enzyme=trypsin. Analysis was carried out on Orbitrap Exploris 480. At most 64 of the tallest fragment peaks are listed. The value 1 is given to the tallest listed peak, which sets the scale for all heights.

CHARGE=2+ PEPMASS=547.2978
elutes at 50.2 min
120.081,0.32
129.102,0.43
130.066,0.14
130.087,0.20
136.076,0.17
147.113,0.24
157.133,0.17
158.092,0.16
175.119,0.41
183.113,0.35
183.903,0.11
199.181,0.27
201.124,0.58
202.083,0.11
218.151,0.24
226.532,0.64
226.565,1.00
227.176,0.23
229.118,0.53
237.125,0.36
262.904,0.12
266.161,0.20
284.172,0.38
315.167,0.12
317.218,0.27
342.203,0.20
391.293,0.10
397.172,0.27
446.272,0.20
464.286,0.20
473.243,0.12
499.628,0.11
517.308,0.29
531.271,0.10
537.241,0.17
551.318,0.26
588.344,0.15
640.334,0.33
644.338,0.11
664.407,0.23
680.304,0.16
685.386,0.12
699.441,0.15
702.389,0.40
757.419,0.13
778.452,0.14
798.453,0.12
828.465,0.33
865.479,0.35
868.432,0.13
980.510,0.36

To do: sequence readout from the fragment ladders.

At charge 2+, a precursor m/z of 547.2978 gives a neutral mass of 1092.581 Da.

y fragments, read from the C-terminus, starting with one water and one proton (19.018):
y1 147.113: +128.095 = K
y2 218.151: +71.038 = A
y3 317.218: +99.067 = V
y4 464.286: +147.068 = F
y5 551.318: +87.032 = S
y6 664.407: +113.089 = L/I
y7 778.452: +114.045 = N
y8 865.479: +87.027 = S
y9 980.510: +115.031 = D
From the last y ion to the intact peptide (MH+): 113.08 = L/I

This spectrum was matched to LDSNLSFVAK, which has a computed mass of 1092.582 Da. Caveat: nothing in these steps tells L from I.

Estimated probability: 0.99
Peak annotations: 147.11 [y1], 218.15 [y2], 317.22 [y3], 464.29 [y4], 551.32 [y5], 664.41 [y6], 778.45 [y7], 865.48 [y8], 980.51 [y9], 229.12 [b2], 129.10 [y1-H2O], 130.09 [y1-NH3], 201.12 [a2], 315.17 [internal SNL], 120.08 [immonium F]